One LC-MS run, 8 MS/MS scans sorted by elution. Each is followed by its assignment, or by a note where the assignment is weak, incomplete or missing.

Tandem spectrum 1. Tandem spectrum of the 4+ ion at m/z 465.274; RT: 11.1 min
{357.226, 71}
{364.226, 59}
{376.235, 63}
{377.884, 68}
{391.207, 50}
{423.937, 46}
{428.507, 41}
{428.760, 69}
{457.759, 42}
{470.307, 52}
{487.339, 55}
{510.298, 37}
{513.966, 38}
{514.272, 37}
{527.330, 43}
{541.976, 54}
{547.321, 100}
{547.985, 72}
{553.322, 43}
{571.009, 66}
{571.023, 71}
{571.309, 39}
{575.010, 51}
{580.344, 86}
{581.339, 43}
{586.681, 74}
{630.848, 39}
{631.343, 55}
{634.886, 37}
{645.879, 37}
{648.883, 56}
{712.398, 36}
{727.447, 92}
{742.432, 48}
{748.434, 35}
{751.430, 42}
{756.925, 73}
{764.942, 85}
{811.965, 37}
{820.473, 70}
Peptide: SLRLKEYHRLQSKVT
Est. probability: 99%
Modifications: none | Matched intensity: 41% | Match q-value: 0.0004 | Observed mass: 1857.067 Da
Annotation: 547.321: b13(3+), 727.447: b6, 580.344: b14(3+), 357.226: b3, 820.473: b13(2+), 377.884: y9(3+), 364.226: b6(2+), 648.883: b10(2+), 470.307: b4, 742.432: y12-18(2+), 527.330: internal-RLKE, 553.322: y13(3+), 751.430: y12(2+), 630.848: y10(2+), 811.965: b13-17(2+)

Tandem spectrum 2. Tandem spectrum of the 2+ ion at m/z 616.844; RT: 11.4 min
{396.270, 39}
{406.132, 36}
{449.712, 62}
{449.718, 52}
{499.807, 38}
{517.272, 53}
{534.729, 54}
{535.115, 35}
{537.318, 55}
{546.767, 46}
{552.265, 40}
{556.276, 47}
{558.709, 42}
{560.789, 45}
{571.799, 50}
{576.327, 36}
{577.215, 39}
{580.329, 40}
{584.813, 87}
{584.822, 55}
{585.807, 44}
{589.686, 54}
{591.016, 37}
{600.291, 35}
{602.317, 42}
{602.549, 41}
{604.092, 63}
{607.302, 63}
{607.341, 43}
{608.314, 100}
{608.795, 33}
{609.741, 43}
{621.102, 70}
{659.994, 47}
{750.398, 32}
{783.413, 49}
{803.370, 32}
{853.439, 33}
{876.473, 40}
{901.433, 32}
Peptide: KVETTEDLVAK
Est. probability: 60%
Observed mass: 1231.673 Da
Annotation: 876.473: y8, 803.370: b7

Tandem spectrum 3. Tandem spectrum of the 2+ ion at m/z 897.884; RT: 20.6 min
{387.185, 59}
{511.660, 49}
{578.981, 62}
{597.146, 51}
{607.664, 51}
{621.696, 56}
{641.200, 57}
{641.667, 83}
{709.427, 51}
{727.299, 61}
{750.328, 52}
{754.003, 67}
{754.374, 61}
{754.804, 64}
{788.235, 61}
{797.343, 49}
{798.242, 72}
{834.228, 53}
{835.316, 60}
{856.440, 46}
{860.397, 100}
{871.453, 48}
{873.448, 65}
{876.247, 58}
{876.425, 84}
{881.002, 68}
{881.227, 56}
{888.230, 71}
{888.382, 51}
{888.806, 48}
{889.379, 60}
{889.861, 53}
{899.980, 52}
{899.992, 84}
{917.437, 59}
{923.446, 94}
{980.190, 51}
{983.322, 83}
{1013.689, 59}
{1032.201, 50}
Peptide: (ac)-TKDYQDFQHLDNDN
Est. probability: 60%
Observed mass: 1793.753 Da
Annotation: 727.299: y6, 889.379: precursor-17(2+), 387.185: b3

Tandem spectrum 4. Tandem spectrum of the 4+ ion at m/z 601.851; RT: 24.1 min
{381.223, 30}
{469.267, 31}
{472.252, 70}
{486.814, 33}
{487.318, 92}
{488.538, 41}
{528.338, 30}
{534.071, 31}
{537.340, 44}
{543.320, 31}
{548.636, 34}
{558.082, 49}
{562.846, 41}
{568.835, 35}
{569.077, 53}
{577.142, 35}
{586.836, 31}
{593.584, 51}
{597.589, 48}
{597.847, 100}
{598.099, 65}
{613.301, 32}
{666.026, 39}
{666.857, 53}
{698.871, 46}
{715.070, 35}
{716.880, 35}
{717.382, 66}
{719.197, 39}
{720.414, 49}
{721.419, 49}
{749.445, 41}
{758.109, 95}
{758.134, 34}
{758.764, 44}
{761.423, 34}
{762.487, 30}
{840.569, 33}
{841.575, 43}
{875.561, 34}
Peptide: RVYDKVQNEAKTPLKKFLLN
Est. probability: 90%
Modifications: none | Matched intensity: 28% | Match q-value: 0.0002 | Observed mass: 2403.375 Da
Annotation: 758.109: b19(3+), 720.414: b18(3+), 597.589: precursor-17(4+), 537.340: y9(2+), 749.445: y13-18(2+), 716.880: b12(2+), 761.423: b6, 875.561: y7, 486.814: y8(2+), 381.223: b6(2+), 528.338: y9-18(2+), 762.487: y6

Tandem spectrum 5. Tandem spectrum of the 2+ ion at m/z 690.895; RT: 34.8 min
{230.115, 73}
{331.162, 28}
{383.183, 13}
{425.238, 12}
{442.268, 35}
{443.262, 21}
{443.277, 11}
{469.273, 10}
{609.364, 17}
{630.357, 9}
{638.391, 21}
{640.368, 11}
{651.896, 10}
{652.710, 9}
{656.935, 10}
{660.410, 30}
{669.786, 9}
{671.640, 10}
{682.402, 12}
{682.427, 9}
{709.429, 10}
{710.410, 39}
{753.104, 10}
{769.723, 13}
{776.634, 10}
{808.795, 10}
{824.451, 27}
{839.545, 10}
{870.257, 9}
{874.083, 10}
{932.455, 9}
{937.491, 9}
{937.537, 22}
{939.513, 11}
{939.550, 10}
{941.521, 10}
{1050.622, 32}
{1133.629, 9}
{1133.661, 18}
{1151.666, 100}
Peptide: DKVVPVADIITPN
Est. probability: 99%
Modifications: none | Matched intensity: 56% | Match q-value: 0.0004 | Observed mass: 1379.775 Da
Annotation: 1151.666: b11, 230.115: y2, 442.268: b4, 1050.622: b10, 331.162: y3, 824.451: b8, 937.537: b9, 638.391: b6, 1133.661: b11-18, 609.364: internal-PVADII, 425.238: b4-17, 939.513: y9, 709.429: b7, 469.273: b9(2+)

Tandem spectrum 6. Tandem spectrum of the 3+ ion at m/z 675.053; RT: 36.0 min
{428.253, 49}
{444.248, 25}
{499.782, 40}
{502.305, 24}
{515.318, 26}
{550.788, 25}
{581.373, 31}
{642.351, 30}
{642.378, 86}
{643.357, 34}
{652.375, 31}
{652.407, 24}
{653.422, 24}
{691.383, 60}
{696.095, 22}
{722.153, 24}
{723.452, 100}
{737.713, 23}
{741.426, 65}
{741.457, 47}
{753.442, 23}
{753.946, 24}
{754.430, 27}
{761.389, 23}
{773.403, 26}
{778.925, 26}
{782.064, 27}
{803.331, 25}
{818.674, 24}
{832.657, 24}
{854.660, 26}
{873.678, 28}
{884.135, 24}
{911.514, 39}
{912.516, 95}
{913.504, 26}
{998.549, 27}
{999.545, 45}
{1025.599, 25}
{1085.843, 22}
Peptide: KSDVIVVGGGISGMAAAKLLH
Est. probability: 90%
Modifications: none | Matched intensity: 45% | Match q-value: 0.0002 | Observed mass: 2022.137 Da
Annotation: 723.452: y7, 912.516: b10, 642.378: b6, 691.383: y15(2+), 428.253: b9(2+), 741.457: b7, 499.782: y10(2+), 911.514: y9, 581.373: y5, 998.549: y10, 1025.599: b11, 652.407: y6

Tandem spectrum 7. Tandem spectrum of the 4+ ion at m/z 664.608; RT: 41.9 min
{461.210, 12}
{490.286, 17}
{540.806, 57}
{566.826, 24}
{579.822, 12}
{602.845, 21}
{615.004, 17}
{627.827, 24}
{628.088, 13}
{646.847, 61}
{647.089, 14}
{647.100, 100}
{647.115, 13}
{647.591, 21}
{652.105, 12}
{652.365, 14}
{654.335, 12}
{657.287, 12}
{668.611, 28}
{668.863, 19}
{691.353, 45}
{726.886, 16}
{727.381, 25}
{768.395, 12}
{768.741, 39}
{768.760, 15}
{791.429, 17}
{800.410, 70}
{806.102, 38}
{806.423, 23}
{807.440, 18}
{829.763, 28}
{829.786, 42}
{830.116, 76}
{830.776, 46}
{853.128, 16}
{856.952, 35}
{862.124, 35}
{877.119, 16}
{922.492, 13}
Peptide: APALDFSLKLFAEGDTPVPHARRF
Est. probability: 90%
Modifications: none | Matched intensity: 56% | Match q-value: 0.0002 | Observed mass: 2654.403 Da
Annotation: 647.100: y23(4+)+i, 830.116: y22(3+)+i, 800.410: y14(2+), 646.847: y23(4+), 540.806: y9(2+), 830.776: b23(3+), 691.353: y12(2+), 829.786: y22(3+), 806.102: y21(3+), 856.952: y15(2+), 862.124: y23(3+), 490.286: y8(2+), 768.395: y20(3+)

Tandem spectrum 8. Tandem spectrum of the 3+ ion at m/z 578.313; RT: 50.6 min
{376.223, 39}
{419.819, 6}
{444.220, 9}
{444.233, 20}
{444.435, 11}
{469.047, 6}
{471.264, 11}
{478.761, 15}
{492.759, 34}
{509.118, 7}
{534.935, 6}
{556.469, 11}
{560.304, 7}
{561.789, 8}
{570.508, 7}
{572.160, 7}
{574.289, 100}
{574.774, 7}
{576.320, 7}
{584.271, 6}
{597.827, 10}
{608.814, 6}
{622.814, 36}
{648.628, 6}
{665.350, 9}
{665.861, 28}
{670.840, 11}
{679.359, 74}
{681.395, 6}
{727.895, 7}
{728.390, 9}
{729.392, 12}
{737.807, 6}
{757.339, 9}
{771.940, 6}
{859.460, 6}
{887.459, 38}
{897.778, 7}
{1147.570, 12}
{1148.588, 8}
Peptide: MTHRTFIPYPLPLF
Est. probability: 90%
Modifications: none | Matched intensity: 65% | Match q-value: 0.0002 | Observed mass: 1731.917 Da
Annotation: 574.289: b9(2+), 679.359: b11(2+), 376.223: y3, 887.459: b7, 622.814: b10(2+), 492.759: b8(2+), 444.233: b7(2+), 1147.570: b9, 471.264: internal-IPYP, 670.840: b11-17(2+), 757.339: b6-17, 728.390: b12(2+)+i, 727.895: b12(2+), 681.395: internal-PYPLPL, 859.460: a7

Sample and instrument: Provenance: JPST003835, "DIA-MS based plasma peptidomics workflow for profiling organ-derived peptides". The analysed material came from Mus musculus. Endogenous peptide extraction from mouse plasma (6 µL equivalent) and organs (400 µg equivalent); timsTOF HT LC-MS with DDA and DIA acquisition; some liver DDA runs compare precursor charge ranges 1-5 and 2-5. Enzyme field: none; sample not digested. MS/MS acquired on timsTOF HT.